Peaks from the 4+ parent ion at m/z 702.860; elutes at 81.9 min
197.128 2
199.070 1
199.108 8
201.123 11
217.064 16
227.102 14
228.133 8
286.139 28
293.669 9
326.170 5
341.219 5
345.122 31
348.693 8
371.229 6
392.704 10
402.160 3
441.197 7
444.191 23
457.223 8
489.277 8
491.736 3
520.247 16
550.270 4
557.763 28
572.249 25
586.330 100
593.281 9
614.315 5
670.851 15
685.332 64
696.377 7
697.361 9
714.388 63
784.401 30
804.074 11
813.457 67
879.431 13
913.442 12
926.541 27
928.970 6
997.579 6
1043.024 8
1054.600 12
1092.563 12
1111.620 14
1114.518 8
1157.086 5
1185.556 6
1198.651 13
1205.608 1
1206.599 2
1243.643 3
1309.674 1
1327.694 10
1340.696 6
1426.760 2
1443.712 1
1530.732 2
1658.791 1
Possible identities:
  GLDIPEVDLVVQSCPPKDVESYIHR (0.90)
Modifications: none
Formula: C124H198N32O40S
Matched intensity: 14%
Bonds covered: 12 of 24
From protein: Nucleolar RNA helicase 2 (Ddx21, Q9JIK5)
Protein positions: 572-596
Neutral mass: 2807.411 Da
Order not fixed by the main ion series: G1-D3, D8-L9, P16-R25
Interpreted peaks:
- 286.139: b3
- 670.851: y11++
- 804.074: y21+++
- 879.431: y15++
- 928.970: y16++
- 1043.024: y18++
- 1092.563: y19++
- 1157.086: y20++
- 1205.608: y21++
- 1243.643: y10
- 1340.696: y11
- 1443.712: y12
- 1530.732: y13
- 1658.791: y14

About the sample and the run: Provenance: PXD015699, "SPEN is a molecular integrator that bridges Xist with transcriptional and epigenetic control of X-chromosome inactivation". The sample originates from Mus musculus. Recorded for this sample: material: nuclear extract; extract: GFP-trap immunoprecipitate. Proteins were proteolysed with trypsin. MS instrument: Q Exactive HF-X | fragmentation: HCD.